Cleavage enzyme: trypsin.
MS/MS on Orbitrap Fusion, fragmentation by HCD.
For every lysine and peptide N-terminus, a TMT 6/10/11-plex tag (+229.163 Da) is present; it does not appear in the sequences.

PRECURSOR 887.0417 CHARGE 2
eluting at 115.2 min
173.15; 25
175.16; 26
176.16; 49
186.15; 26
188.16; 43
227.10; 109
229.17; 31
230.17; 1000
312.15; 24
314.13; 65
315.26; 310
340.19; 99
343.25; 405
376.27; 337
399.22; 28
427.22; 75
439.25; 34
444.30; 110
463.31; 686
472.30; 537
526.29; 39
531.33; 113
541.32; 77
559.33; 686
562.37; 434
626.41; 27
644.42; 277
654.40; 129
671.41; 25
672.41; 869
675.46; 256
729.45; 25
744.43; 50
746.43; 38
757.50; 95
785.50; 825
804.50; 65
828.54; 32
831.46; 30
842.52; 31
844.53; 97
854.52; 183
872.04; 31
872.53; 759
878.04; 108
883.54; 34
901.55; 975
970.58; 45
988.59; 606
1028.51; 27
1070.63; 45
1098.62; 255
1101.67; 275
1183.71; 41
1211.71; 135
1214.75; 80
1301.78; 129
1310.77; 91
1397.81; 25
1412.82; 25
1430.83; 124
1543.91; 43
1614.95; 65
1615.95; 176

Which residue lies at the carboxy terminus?
Lysine, i.e. K.

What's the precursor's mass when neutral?
Mass (neutral) 1772.069 Da, computed as (m/z − 1.00728) × 2.

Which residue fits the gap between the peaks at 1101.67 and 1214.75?
The step is 113.08; leucine or isoleucine (L/I) has residue mass 113.08 and matches it.

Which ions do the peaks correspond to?
376.27 -> y1 +K | 463.31 -> y2 +S | 562.37 -> y3 +V | 675.46 -> y4 +I | 804.50 -> y5 +E | 901.55 -> y6 +P | 988.59 -> y7 +S | 1101.67 -> y8 +L | 1214.75 -> y9 +L | 1301.78 -> y10 +S | 1430.83 -> y11 +E | 343.25 -> b1 +I | 472.30 -> b2 +E | 559.33 -> b3 +S | 672.41 -> b4 +L | 785.50 -> b5 +L | 872.53 -> b6 +S | 1098.62 -> b8 +PE | 1211.71 -> b9 +I | 1310.77 -> b10 +V | 1397.81 -> b11 +S | 883.54 -> y6-H2O | 970.58 -> y7-H2O | 1412.82 -> y11-H2O | 541.32 -> b3-H2O | 654.40 -> b4-H2O | 854.52 -> b6-H2O | 315.26 -> a1 | 444.30 -> a2 | 531.33 -> a3 | 644.42 -> a4 | 757.50 -> a5 | 844.53 -> a6 | 1070.63 -> a8 | 1183.71 -> a9 | 878.04 -> parent-H2O++ | 227.10 -> int. PE | 314.13 -> int. SPE | 340.19 -> int. PEI | 427.22 -> int. LSPE | 439.25 -> int. PEIV | 526.29 -> int. PEIVS | 230.17 -> whole tag

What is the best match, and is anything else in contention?
1. IESLLSPEIVSK (0.99)

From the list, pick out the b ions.
b1, b2, b3, b4, b5, b6, b8, b9, b10 and b11.